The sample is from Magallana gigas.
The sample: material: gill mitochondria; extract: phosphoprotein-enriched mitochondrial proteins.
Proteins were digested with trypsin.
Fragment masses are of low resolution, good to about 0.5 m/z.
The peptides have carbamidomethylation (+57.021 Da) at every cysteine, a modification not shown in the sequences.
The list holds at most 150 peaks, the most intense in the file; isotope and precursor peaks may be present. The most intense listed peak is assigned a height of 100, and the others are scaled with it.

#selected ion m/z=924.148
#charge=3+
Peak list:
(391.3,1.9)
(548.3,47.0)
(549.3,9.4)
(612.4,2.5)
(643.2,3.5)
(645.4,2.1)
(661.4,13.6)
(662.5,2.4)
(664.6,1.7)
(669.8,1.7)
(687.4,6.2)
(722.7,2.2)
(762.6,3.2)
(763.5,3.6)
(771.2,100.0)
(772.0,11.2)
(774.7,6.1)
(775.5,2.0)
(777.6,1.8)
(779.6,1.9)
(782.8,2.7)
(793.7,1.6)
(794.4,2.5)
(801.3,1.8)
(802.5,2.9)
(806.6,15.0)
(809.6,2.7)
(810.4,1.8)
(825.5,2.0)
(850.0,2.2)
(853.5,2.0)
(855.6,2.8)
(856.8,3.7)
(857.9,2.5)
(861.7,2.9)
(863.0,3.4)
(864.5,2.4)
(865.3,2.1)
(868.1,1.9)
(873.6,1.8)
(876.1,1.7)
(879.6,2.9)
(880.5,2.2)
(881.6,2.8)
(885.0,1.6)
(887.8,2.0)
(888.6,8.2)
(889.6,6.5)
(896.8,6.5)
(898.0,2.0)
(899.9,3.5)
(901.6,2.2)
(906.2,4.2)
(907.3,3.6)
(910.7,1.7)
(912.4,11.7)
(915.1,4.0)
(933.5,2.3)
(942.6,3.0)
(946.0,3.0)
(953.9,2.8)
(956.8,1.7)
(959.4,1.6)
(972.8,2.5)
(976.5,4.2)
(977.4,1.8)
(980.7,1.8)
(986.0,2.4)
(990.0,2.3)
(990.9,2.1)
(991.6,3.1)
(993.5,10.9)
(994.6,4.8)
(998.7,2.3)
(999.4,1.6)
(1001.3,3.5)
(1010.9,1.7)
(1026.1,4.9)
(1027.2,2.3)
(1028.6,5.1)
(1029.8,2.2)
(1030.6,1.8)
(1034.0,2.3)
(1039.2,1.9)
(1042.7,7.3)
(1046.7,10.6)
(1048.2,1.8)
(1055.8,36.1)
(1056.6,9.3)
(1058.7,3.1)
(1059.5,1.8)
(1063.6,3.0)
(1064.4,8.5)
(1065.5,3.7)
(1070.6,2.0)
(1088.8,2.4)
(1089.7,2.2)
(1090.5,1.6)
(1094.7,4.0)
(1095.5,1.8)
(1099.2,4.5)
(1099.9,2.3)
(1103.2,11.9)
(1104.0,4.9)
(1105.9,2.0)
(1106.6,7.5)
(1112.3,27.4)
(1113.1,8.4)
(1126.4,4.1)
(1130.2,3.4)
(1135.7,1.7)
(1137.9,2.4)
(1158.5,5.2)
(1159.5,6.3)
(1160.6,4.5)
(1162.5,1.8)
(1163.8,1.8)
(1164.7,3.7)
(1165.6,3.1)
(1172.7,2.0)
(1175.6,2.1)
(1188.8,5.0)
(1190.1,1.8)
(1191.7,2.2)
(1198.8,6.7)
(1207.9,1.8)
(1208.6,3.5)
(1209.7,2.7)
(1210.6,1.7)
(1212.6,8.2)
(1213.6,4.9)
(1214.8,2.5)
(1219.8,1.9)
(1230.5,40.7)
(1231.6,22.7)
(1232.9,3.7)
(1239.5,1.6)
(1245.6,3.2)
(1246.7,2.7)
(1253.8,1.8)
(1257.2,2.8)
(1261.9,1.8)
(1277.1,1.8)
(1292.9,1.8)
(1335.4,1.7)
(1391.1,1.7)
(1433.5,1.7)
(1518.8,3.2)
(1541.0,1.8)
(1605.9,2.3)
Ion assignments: 548.3 is y4+ | 661.4 is y5+ | 888.6 is y7+ | 771.2 is y13++ | 806.6 is y14++ | 687.4 is b6+ | 802.5 is b7+ | 1159.5 is b10+ | 1230.5 is b11+ | 1055.8 is b19++ | 1112.3 is b20++ | 1212.6 is b11-H2O+ | 1046.7 is b19-H2O++ | 1103.2 is b20-H2O++ | 549.3 is y4+ isotope | 662.5 is y5+ isotope | 1231.6 is b11+ isotope
Possible identities: {"LFDPTLDQQTAPPEESLNLIPIYR": "firm"}
Molecular formula: C126H196N30O40 | Order not fixed by the main ion series: L1-L6, Q8-T10, P12-L17, N18-L19, P21-R24